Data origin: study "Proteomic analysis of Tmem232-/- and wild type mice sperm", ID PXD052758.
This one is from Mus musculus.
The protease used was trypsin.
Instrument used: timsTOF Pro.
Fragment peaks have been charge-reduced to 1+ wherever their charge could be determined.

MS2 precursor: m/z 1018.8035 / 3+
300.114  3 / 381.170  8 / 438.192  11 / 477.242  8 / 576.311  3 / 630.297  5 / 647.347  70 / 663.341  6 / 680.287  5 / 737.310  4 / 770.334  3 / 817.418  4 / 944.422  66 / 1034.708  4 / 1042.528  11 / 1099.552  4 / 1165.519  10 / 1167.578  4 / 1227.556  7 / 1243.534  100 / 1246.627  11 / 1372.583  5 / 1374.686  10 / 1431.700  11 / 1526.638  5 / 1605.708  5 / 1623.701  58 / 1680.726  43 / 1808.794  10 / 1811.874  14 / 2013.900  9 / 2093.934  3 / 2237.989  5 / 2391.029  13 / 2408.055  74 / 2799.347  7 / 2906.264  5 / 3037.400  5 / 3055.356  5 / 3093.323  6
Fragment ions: internal PGPPGA at 477.242; b7 at 576.311; y6 at 630.297; b8 at 647.347; b10 at 817.418; y10 at 944.422; b12 at 1042.528; b13 at 1099.552; y13 at 1243.534; b14 at 1246.627; y14 at 1372.583; b15 at 1374.686; b16 at 1431.700; y16 at 1526.638; y17-H2O at 1605.708; y17 at 1623.701; y18 at 1680.726; y19 at 1808.794; b20 at 1811.874; b23-NH3 at 2093.934; y23 at 2237.989; y25-NH3 at 2391.029; y25 at 2408.055
Potential peptides:
  GLPGPPGAP(ox)GPQGFQGPPGEP(ox)GEP(ox)GGSGPM(ox)GPR - doubtful
  GLPGPPGAP(ox)GPQGFQGPPGEP(ox)GEP(ox)GGSGP(ox)MGPR - doubtful
  GLPGPPGAP(ox)GPQGFQGPPGEP(ox)GEP(ox)GGSGPMGP(ox)R - doubtful
Same sequence; the site is what is uncertain.
Precursor neutral mass: 3053.389 Da